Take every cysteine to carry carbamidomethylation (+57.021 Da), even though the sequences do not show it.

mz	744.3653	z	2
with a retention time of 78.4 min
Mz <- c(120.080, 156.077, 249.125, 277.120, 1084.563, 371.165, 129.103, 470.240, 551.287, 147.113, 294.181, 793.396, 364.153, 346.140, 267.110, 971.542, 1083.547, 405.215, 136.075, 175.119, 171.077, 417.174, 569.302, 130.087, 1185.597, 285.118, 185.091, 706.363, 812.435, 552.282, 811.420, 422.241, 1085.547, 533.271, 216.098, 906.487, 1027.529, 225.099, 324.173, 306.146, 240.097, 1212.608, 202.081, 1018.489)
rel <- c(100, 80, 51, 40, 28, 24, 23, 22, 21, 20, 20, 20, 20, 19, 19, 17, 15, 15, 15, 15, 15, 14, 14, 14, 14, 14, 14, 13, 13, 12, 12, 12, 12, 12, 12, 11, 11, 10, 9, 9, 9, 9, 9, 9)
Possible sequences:
- FESAFLSHVVSQH	0.99
Modified residues: none
Formula: C68H98N18O20
Theoretical neutral mass: 1486.7205 Da
Error: -3.0 ppm
Explained intensity: 60%
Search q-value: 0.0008
Measured neutral mass: 1486.716 Da
Residues the ladder does not order: F1-E2, A4-F5, S11-Q12
Explained peaks: 120.080 [Imm-F]; 156.077 [y1]; 216.098 [int. SQ]; 225.099 [int. SH]; 249.125 [a2]; 267.110 [y2-NH3]; 277.120 [b2]; 306.146 [int. SAF]; 346.140 [b3-H2O]; 364.153 [b3]; 371.165 [y3]; 417.174 [b4-H2O]; 470.240 [y4]; 551.287 [y5-H2O]; 552.282 [y5-NH3]; 569.302 [y5]; 706.363 [y6]; 793.396 [y7]; 906.487 [y8]; 1018.489 [b9]

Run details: The sample was taken from Rattus norvegicus. Recorded for this sample: material: neonatal cardiomyocyte and sympathetic neuron co-culture cells; treatment: co-culture with sympathetic stellate neurons. Protease: trypsin. Acquisition was done on Q Exactive.